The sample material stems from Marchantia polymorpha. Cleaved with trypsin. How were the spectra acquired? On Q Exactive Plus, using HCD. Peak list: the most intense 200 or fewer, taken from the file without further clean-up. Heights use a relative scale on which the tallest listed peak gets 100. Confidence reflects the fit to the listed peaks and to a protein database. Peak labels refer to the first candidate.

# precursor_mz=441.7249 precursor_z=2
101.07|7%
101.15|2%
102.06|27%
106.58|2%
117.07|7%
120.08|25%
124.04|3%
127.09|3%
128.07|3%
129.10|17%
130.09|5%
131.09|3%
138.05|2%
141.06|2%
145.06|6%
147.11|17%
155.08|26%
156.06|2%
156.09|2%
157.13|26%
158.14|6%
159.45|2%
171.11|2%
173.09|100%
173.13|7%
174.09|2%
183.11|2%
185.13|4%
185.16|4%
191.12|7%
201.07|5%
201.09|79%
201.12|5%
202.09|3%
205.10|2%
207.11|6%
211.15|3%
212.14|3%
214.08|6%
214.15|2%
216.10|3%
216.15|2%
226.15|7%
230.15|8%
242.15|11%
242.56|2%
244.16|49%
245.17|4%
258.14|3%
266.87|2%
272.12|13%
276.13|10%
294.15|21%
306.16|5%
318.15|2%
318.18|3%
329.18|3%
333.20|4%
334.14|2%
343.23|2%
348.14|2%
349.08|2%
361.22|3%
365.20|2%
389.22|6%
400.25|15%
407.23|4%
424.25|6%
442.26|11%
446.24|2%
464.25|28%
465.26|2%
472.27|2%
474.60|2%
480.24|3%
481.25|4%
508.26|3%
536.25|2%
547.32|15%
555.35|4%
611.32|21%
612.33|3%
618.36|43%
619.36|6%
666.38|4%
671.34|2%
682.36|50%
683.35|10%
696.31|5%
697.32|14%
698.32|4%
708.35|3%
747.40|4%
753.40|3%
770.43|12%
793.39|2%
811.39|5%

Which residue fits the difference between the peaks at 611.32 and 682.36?
Peak-to-peak difference 71.04; matches alanine (A), residue mass 71.04.

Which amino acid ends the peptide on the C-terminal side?
Lysine (K)

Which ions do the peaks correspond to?
147.11: y1 +K, 294.15: y2 +M[Oxidation], 407.23: y3 +L, 464.25: y4 +G, 611.32: y5 +F, 306.16: y5(2+), 682.36: y6 +A, 201.09: b2 +AE, 272.12: b3 +A, 129.10: y1-H2O, 130.09: y1-NH3, 230.15: y2-CH4SO, 343.23: y3-CH4SO, 389.22: y3-H2O, 400.25: y4-CH4SO, 446.24: y4-H2O, 547.32: y5-CH4SO, 618.36: y6-CH4SO, 747.40: y7-CH4SO, 793.39: y7-H2O, 173.09: a2, 171.11: int GL, 205.10: int FG, 276.13: int AFG, 318.15: int GLM[Oxidation], 318.18: int FGL, 102.06: immonium E, 120.08: immonium F, 174.09: a2+i, 202.09: b2+i, 465.26: y4+i, 612.33: y5+i, 619.36: y6-CH4SO+i

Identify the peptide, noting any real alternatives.
AEAFGLM[Oxidation]K (0.99)
Another precursor seems to contribute: LSQLPTPK (2+, m/z 442.27): 201.12: b2, 244.16: y2, 329.18: b3, 442.26: b4, 555.35: y5, 770.43: y7